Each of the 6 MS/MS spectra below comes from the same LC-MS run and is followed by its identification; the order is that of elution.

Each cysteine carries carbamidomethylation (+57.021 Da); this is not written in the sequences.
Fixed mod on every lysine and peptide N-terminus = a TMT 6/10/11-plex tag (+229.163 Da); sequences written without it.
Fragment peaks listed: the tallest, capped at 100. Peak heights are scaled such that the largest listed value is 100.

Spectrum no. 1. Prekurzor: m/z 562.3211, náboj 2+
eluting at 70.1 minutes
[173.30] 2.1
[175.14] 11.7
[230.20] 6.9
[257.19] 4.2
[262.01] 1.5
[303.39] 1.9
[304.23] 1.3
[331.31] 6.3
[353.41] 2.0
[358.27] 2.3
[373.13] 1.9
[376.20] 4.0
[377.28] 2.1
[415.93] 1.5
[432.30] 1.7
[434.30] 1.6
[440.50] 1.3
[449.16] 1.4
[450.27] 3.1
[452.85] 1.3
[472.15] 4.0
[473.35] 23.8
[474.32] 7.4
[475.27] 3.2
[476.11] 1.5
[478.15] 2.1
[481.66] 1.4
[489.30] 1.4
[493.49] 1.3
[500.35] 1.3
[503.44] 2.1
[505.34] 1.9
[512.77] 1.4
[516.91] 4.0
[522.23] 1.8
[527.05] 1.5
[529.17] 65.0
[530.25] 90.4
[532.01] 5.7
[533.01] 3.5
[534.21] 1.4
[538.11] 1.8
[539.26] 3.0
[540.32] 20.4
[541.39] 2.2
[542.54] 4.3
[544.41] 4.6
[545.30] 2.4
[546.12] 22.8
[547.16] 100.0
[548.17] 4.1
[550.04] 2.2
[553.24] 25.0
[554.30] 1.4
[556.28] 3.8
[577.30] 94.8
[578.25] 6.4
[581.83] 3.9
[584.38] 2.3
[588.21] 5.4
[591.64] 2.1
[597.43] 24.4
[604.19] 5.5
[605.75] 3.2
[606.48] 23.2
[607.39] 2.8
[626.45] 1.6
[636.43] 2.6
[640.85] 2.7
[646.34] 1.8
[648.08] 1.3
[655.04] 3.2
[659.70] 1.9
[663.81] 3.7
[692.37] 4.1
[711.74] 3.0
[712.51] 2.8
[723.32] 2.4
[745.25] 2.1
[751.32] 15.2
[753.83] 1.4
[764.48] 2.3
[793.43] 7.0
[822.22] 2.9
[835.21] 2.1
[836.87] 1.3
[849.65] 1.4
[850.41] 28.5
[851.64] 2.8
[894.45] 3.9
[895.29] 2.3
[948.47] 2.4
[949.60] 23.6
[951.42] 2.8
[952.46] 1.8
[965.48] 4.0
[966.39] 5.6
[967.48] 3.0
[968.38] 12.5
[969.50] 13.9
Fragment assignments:
175.14: y1
577.30: y5
692.37: y6
793.43: y7
331.31: b1
547.16: b3
604.19: b4
751.32: b5
850.41: b6
949.60: b7
257.19: y2-NH3
529.17: b3-H2O
553.24: p-H2O(2+)
548.17: b3 isotope
578.25: y5 isotope
Call: TTDGFVVR (confident, 99%)

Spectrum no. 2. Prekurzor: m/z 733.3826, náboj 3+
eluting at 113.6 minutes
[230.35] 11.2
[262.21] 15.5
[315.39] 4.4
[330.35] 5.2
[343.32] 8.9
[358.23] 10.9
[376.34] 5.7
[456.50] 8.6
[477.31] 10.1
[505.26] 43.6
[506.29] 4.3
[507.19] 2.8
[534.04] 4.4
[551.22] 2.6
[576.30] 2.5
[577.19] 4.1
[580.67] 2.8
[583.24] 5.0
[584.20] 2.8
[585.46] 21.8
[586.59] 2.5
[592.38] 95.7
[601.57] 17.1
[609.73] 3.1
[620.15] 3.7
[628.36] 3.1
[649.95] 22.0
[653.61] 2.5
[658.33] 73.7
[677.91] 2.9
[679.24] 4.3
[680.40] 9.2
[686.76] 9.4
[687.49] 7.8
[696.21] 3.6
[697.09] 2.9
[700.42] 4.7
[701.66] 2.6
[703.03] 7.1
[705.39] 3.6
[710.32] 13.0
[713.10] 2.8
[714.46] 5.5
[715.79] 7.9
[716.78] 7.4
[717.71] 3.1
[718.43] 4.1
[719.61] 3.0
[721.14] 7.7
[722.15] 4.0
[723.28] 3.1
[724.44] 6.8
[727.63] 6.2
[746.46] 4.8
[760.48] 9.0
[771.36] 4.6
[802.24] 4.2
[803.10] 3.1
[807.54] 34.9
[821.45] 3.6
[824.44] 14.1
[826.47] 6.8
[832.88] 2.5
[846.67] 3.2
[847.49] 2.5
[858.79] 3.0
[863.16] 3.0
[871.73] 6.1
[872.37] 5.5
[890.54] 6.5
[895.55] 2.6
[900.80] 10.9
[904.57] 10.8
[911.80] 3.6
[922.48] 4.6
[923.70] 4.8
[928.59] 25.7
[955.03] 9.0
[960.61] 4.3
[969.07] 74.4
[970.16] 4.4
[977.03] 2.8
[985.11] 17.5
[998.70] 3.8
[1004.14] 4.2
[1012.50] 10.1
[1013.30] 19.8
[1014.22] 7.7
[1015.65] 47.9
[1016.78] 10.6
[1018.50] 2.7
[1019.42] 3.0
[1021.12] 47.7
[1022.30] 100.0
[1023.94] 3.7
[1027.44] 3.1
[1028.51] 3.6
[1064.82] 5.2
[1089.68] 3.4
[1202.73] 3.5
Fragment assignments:
262.21: y2
551.22: y4
826.47: y6
592.38: y7(2+)
649.95: y8(2+)
714.46: y9(2+)
807.54: y10(2+)
928.59: y12(2+)
343.32: b1
456.50: b2
585.46: b3
900.80: b5
1015.65: b6
686.76: b7(2+)
760.48: b8(2+)
824.44: b9(2+)
904.57: b10(2+)
969.07: b11(2+)
1012.50: b12(2+)
315.39: a1
586.59: b3 isotope
1016.78: b6 isotope
Call: LLEWEDKFQCESR (confident, 99%)

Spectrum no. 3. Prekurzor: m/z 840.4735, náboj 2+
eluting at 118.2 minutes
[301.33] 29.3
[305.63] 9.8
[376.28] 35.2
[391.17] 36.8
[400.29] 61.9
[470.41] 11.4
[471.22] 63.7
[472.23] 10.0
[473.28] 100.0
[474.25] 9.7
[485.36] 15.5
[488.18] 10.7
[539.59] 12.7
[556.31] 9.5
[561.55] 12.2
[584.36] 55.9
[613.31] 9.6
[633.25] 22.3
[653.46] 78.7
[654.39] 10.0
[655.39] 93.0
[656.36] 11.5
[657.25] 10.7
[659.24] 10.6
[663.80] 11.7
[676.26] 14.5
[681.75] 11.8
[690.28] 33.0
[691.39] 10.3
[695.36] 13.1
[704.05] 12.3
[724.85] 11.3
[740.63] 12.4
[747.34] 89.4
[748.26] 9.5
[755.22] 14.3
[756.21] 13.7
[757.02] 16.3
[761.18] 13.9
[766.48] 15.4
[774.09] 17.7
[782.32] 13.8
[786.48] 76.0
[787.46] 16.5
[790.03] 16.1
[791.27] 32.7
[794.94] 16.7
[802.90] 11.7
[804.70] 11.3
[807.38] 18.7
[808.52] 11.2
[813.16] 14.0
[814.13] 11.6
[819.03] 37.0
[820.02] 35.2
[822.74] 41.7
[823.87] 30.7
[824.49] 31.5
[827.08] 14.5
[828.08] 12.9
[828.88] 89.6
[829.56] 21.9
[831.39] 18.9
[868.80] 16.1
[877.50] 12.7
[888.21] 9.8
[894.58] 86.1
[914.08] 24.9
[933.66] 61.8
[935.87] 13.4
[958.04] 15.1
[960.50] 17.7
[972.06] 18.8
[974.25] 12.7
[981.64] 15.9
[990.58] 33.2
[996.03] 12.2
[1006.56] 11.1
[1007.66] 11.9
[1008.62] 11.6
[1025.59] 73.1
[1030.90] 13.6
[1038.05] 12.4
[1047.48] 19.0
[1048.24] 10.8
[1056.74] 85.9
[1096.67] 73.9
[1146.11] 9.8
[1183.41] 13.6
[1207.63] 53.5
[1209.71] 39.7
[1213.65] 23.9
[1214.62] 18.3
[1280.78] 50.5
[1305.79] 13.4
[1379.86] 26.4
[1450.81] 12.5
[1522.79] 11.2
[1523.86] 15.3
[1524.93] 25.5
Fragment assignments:
376.28: y1
473.28: y2
633.25: y3
690.28: y4
747.34: y5
894.58: y6
1025.59: y7
1096.67: y8
1209.71: y9
1280.78: y10
1379.86: y11
301.33: b1
400.29: b2
471.22: b3
584.36: b4
655.39: b5
786.48: b6
933.66: b7
990.58: b8
1047.48: b9
1207.63: b10
877.50: y6-NH3
831.39: p-H2O(2+)
472.23: b3 isotope
474.25: y2 isotope
656.36: b5 isotope
691.39: y4 isotope
748.26: y5 isotope
787.46: b6 isotope
Call: AVALAMFGGCPK (confident, 99%)

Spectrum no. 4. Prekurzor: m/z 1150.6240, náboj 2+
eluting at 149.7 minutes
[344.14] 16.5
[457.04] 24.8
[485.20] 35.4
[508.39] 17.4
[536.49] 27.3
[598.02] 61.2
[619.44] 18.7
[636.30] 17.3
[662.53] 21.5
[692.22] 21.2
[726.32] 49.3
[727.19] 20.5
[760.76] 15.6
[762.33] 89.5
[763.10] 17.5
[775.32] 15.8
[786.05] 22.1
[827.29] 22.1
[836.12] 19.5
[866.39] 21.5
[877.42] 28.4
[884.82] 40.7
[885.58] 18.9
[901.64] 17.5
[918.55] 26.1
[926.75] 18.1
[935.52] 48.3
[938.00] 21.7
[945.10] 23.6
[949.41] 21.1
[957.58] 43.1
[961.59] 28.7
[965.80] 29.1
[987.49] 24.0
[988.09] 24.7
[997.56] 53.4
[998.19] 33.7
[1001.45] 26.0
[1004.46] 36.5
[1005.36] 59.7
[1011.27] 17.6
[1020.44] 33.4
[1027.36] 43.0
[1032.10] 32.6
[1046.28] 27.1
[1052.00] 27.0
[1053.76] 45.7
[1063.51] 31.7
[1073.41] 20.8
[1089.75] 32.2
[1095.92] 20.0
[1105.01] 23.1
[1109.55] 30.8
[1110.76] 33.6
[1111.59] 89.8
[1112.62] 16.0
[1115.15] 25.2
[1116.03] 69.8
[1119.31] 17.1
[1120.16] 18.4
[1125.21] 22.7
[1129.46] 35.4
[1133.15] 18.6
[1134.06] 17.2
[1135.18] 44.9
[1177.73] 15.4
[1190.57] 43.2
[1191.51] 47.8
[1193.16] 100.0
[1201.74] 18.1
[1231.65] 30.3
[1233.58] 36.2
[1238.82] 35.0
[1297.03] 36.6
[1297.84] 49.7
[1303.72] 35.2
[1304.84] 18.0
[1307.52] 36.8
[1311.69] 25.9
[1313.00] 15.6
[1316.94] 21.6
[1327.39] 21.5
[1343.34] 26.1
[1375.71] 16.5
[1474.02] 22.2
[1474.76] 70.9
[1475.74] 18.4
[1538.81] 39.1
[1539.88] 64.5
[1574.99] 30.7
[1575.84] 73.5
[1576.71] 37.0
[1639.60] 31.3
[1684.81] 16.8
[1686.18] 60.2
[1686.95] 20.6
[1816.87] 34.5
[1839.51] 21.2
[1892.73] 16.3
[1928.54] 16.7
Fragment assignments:
762.33: y6
1004.46: y8
1190.57: y10
1303.72: y11
1574.99: y14
485.20: b3
726.32: b5
827.29: b6
997.56: b8
1110.76: b9
1538.81: b13
987.49: y8-NH3
1684.81: y15-H2O
866.39: b7-H2O
344.14: a2
727.19: b5 isotope
1304.84: y11 isotope
Call: AALLQTGLLGELEPEMTER (confident, 99%)

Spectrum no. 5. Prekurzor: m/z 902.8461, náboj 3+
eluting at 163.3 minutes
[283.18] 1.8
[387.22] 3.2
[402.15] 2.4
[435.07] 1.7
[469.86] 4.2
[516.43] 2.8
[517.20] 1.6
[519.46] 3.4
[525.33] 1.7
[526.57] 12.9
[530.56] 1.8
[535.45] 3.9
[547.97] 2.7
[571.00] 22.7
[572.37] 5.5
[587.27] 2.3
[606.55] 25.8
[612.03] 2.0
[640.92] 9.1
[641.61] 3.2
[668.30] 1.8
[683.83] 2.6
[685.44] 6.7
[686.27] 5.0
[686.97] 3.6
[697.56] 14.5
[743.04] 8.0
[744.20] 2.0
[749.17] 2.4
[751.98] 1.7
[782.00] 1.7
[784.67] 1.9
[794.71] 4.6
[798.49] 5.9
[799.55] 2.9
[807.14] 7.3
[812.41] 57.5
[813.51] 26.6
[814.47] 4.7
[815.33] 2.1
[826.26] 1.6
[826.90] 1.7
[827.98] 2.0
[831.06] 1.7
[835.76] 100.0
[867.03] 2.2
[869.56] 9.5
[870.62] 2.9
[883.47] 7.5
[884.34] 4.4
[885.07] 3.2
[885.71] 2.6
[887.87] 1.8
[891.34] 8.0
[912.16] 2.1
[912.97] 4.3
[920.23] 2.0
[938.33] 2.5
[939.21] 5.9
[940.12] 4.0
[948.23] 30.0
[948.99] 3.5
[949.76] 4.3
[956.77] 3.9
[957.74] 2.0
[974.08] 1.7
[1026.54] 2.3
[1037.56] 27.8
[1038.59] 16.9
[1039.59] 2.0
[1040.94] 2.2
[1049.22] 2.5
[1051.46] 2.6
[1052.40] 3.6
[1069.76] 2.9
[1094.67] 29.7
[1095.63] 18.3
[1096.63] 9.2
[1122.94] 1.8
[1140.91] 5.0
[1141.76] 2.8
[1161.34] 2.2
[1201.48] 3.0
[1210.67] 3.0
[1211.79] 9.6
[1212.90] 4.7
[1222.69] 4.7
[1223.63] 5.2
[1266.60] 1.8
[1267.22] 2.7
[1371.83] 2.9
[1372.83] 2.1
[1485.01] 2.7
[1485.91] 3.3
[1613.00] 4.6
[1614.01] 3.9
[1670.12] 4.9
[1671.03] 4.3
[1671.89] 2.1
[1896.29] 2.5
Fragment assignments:
387.22: y3
516.43: y4
587.27: y5
812.41: y7
883.47: y8
1037.56: y10
519.46: y10(2+)
1094.67: y11
547.97: y11(2+)
1222.69: y12
402.15: b2
572.37: b4
685.44: b5
798.49: b6
869.56: b7
1069.76: b9
571.00: b10(2+)
1211.79: b11
606.55: b11(2+)
1371.83: b12
1485.01: b13
743.04: b13(2+)
1613.00: b14
807.14: b14(2+)
835.76: b15(2+)
948.23: b18(2+)
799.55: b6 isotope
813.51: y7 isotope
870.62: b7 isotope
884.34: y8 isotope
1038.59: y10 isotope
1095.63: y11 isotope
1212.90: b11 isotope
1372.83: b12 isotope
1614.01: b14 isotope
Call: ATGILLASLAACLQGPGAPQAEVLR (confident, 99%)

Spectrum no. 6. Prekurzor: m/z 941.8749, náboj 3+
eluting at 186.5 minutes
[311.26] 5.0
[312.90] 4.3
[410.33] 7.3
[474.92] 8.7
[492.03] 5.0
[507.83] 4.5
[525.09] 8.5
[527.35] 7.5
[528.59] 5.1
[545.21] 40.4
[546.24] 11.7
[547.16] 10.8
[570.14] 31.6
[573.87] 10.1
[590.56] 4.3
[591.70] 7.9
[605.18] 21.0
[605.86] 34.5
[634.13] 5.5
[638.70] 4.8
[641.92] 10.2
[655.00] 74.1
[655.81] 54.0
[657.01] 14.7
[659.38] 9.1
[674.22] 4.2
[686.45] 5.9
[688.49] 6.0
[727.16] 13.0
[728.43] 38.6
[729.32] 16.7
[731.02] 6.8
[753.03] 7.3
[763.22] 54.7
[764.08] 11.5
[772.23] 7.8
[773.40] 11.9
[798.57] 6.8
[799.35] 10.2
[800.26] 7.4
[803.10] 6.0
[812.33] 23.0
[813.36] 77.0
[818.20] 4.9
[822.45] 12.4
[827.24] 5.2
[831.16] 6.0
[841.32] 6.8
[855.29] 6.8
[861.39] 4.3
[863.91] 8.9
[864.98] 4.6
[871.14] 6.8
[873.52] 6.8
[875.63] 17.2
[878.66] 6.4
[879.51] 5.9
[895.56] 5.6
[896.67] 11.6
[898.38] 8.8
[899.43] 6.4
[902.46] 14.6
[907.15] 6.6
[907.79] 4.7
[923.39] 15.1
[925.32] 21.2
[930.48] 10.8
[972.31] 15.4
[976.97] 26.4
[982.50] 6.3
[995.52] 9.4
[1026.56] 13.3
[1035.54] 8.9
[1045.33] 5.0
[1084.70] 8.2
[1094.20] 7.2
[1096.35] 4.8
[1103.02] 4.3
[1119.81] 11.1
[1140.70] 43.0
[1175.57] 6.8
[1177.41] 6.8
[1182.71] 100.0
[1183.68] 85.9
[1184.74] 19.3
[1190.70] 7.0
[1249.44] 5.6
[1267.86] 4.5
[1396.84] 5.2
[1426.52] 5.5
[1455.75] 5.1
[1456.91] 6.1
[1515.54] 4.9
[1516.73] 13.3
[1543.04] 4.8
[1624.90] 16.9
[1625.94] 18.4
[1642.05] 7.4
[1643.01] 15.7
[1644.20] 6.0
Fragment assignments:
545.21: y5
773.40: y7
1182.71: y11
1190.70: y22(2+)
686.45: b4
896.67: b6
570.14: b8(2+)
655.00: b10(2+)
1455.75: b11
728.43: b11(2+)
1543.04: b12
1642.05: b13
976.97: b16(2+)
1026.56: b17(2+)
527.35: y5-H2O
763.22: b12-H2O(2+)
546.24: y5 isotope
1183.68: y11 isotope
Call: TLEILPELAVFSVPNVVDIPTATR (probable, 90%)

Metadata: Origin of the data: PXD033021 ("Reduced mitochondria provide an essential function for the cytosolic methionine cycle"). The material is from Paratrimastix pyriformis. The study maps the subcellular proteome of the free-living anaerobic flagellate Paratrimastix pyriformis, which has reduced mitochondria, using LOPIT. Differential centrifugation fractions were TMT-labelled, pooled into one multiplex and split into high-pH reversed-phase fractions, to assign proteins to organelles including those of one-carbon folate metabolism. Recorded for this sample: material: cells; tmt channels: differential centrifugation subcellular fractions (LOPIT). Proteins were cut into peptides with trypsin. Instrument: Orbitrap Fusion; fragmentation: CID. Fragments were measured at unit resolution, so match them within 0.5 m/z.